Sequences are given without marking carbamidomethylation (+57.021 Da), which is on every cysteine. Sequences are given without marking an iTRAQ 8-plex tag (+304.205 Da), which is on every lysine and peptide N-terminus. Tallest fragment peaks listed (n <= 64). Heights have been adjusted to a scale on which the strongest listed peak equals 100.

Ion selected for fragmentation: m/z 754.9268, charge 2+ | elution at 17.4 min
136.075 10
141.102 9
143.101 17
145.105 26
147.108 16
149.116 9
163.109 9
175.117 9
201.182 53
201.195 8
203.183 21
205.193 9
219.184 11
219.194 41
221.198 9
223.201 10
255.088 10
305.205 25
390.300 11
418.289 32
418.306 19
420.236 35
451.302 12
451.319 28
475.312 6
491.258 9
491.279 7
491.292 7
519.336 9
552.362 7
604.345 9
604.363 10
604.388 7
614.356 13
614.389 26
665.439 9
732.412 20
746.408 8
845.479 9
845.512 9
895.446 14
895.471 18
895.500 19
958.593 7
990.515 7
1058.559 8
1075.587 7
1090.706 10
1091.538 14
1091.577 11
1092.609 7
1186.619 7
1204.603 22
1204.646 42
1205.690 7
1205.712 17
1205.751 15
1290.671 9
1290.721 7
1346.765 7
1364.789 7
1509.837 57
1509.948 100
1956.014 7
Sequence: LTFNDYK
Posterior probability: 75%
Lower-ranked matches: another sequence or form [25%]
Observed mass: 1507.839 Da
Fragment assignments: 451.319 -> y1, 614.389 -> y2, 990.515 -> y5, 1091.577 -> y6, 418.289 -> b1, 519.336 -> b2, 895.471 -> b5, 1058.559 -> b6, 390.300 -> a1, 746.408 -> prec-17^2, 136.075 -> immonium Y

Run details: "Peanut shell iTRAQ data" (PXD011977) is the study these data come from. The analysed material came from Arachis hypogaea. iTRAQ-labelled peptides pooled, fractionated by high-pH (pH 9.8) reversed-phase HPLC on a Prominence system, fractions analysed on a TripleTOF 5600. Conditions of this sample: run type: fraction series; material: shell; extract: high-pH reversed-phase peptide fraction; itraq channels: mixed treatment conditions. The proteins underwent trypsin digestion. Acquired on TripleTOF 5600.